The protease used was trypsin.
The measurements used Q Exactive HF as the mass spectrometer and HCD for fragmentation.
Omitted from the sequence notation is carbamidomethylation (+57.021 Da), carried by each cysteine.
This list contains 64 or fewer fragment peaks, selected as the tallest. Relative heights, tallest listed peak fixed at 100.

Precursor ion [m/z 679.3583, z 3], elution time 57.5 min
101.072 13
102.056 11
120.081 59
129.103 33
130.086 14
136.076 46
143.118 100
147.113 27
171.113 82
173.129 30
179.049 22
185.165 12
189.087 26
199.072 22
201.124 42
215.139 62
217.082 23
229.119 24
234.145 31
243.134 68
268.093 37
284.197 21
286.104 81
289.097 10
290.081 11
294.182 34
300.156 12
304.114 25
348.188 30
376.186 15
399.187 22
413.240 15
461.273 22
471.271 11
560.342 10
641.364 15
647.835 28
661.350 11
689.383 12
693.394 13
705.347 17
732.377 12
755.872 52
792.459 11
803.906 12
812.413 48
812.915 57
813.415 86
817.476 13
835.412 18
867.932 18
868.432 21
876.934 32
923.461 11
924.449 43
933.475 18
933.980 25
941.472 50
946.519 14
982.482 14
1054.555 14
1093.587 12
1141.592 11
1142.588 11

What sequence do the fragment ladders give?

Neutral mass 2035.053 Da (precursor m/z 679.3583, 3+).

The y series goes from the C-terminus, and its starting value is water plus a proton (19.018):
y1 147.113: +128.095 = K
y2 234.145: +87.032 = S
y3 348.188: +114.043 = N
y4 461.273: +113.085 = L/I
y5 560.342: +99.069 = V
y6 689.383: +129.041 = E
y7 817.476: +128.093 = K
y8 946.519: +129.043 = E
y9 1093.587: +147.068 = F
What is left from the last y ion to MH+: 942.47 = a gap (residues unknown)

The b ions, taken from the N-terminus, build up from a proton (1.007):
b2 171.113: +170.106 = perhaps A + V, or G + L/I (order unknown)
b3 284.197: +113.084 = L/I
b4 413.240: +129.043 = E

Given the precursor mass, the b ion at 413.240 and the y ion at 1093.587 break bonds that are 530.24 apart: a gap (residues unknown)

Result: [170.106]LE[530.24]FEKEVLNSK, incomplete where a mass is shown. L stands for leucine or isoleucine, which have the same mass.

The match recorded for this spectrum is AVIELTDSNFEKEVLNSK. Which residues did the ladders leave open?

170.106 = AV (calculated 170.106)
530.24 = LTDSN (calculated 530.234)
Total: 2035.047 Da calculated, 2035.053 Da from the precursor.

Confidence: almost certain
Assigned peaks: 143.118 [a_2] | 813.415 [y_14^2+ M+2] | 171.113 [b_2] | 286.104 [int. TDS-H2O] | 120.081 [imm(F)] | 812.915 [y_14^2+ M+1] | 755.872 [y_13^2+] | 812.413 [y_14^2+] | 129.103 [y_1-H2O] | 876.934 [y_15^2+] | 234.145 [y_2] | 348.188 [y_3] | 647.835 [y_11^2+] | 147.113 [y_1] | 933.980 [y_16^2+ M+1] | 304.114 [int. TDS] | 461.273 [y_4] | 868.432 [y_15-NH3^2+] | 284.197 [b_3] | 933.475 [y_16^2+] | 867.932 [y_15-H2O^2+] | 705.347 [y_12^2+] | 413.240 [b_4] | 130.086 [y_1-NH3] | 946.519 [y_8] | 817.476 [y_7] | 803.906 [y_14-NH3^2+] | 689.383 [y_6] | 1093.587 [y_9] | 102.056 [imm(E)] | 560.342 [y_5]